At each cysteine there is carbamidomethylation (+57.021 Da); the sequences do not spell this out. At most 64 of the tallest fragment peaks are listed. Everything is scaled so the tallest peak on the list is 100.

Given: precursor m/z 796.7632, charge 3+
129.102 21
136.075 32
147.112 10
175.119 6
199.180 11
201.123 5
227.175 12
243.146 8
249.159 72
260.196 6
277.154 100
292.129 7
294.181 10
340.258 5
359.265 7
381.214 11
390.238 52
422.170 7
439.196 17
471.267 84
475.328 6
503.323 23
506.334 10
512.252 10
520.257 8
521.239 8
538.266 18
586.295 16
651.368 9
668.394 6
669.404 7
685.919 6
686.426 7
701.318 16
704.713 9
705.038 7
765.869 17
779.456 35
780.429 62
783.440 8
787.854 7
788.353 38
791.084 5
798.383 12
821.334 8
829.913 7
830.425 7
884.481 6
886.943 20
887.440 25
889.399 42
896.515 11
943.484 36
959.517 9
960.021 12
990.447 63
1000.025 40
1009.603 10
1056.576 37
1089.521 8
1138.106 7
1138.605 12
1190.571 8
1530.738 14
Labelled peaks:
277.154 → b2
471.267 → y4
249.159 → a2
990.447 → y9
390.238 → b3
889.399 → y8
1000.025 → y18++
788.353 → y7
1056.576 → y19++
943.484 → y17++
136.075 → imm Y
887.440 → y16++ isotope
503.323 → b4
886.943 → y16++
765.869 → y14++
701.318 → y6
586.295 → y5
1530.738 → y14
227.175 → internal-IL
960.021 → b17++ isotope
1138.605 → y20++ isotope
199.180 → internal-IL-CO
704.713 → y19+++
959.517 → b17++
1089.521 → y10
243.146 → internal-NK
1190.571 → y11
829.913 → y15++
1138.106 → y20++
175.119 → y1
475.328 → a4
340.258 → internal-ILL
791.084 → p-NH3+++
201.123 → internal-TV
Match: IYILLNKPKDTVTTSDDPQAR
Probability: 99%
Formula: C105H174N28O35 | Calculated mass: 2387.2696 Da | Mass error: -0.8 ppm | Matched intensity: 71% | Order taken from the database: P8-D10, P18-A20

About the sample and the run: The sample was digested using trypsin. How were the spectra acquired? On Orbitrap Exploris 480, using HCD.